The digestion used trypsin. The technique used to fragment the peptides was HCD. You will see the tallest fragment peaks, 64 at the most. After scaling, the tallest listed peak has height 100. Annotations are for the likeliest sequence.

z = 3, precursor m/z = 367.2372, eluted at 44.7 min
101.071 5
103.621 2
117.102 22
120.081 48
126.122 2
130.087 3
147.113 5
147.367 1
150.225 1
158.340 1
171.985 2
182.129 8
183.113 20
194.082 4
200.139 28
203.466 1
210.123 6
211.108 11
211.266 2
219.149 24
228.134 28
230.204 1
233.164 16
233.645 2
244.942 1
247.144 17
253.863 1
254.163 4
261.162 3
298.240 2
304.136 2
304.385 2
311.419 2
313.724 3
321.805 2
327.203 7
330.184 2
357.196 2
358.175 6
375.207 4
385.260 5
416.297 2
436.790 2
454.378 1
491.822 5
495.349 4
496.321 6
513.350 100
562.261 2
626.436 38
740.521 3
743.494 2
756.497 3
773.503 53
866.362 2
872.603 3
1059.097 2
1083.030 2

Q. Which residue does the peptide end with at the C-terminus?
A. Residue: lysine (K).

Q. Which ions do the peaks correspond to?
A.
- 147.113: y1 +K
- 416.297: y3 +RL
- 513.350: y4 +P
- 626.436: y5 +L
- 313.724: y5^2
- 773.503: y6 +F
- 436.790: y7^2 +V
- 228.134: b2 +VQ
- 327.203: b3 +V
- 130.087: y1-NH3
- 496.321: y4-NH3
- 210.123: b2-H2O
- 211.108: b2-NH3
- 200.139: a2
- 219.149: internal-VF-CO
- 233.164: internal-FL-CO
- 247.144: internal-VF
- 254.163: internal-PR
- 261.162: internal-FL
- 101.071: imm. Q
- 120.081: imm. F

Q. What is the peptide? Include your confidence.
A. VQVFLPRLK (99%)

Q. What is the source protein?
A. Serpin B8 (SERPINB8, P50452), residues 264 to 272.

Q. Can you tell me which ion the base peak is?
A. Peak m/z 513.350 -> y4: the last 4 residues (PRLK), charge 1+.